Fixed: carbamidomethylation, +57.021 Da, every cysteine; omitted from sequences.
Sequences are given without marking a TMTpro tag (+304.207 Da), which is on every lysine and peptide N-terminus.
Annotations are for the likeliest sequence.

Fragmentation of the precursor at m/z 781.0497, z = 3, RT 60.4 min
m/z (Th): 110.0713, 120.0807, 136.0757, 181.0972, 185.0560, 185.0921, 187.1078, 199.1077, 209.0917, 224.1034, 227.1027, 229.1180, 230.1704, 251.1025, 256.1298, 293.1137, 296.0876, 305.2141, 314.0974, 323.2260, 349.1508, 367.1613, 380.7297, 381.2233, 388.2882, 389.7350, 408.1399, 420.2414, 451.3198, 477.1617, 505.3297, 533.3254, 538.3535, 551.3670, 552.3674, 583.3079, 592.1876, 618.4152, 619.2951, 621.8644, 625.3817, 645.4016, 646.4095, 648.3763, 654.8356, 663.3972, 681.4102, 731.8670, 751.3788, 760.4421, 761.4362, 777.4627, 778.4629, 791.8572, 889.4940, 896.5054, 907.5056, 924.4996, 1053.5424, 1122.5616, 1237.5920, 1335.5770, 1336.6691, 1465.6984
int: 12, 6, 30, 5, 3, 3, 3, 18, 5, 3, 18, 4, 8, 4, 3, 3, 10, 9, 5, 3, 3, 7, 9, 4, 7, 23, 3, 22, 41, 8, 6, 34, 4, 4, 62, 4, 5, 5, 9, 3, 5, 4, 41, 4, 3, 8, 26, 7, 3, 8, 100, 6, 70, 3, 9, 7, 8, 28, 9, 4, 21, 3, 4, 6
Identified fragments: 451.32 = y1 +K | 552.37 = y2 +T | 681.41 = y3 +E | 778.46 = y4 +P | 389.74 = y4++ | 907.51 = y5 +E | 420.24 = b1 +D | 533.33 = b2 +I | 646.41 = b3 +I | 761.44 = b4 +D | 924.50 = b5 +Y | 1053.54 = b6 +E | 1335.58 = b8 +S[+79.9663]D | 663.40 = y3-H2O | 380.73 = y4-H2O++ | 381.22 = y4-NH3++ | 889.49 = y5-H2O | 1122.56 = b7-H3PO4 | 1237.59 = b8-H3PO4 | 1336.67 = b9-H3PO4 | 1465.70 = b10-H3PO4 | 505.33 = a2 | 618.42 = a3 | 896.51 = a5 | 199.11 = int EP-CO | 209.09 = int EP-H2O | 227.10 = int EP | 229.12 = int ID | 293.11 = int YE | 408.14 = int DYE | 136.08 = Y immonium | 305.21 = intact tag
Rank 1: DIIDYES[+79.9663]DVEPETK
Estimated probability: 0.99
Mods: phosphorylation on S7
Formula: C87[13C]14H160N17[15N]4O39P
Precursor error: +0.1 ppm
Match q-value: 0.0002
Protein: DNA annealing helicase and endonuclease ZRANB3 (ZRANB3, Q5FWF4)
Location: 563-576
Precursor neutral mass: 2340.127 Da
Order taken from the database: S7-D8

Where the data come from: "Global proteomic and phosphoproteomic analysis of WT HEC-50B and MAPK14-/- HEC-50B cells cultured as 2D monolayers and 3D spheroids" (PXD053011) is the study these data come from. The specimen is from Homo sapiens. Sample conditions: strain: HEC-50B; material: cells; time: 12 days culture; extract: phosphopeptides (Fe-NTA enrichment); mixed conditions: wild type and MAPK14 knockout, 2D monolayer and 3D spheroid; fraction: 4. Protease: trypsin. Precursors were fragmented using HCD; instrument: Orbitrap Exploris 480.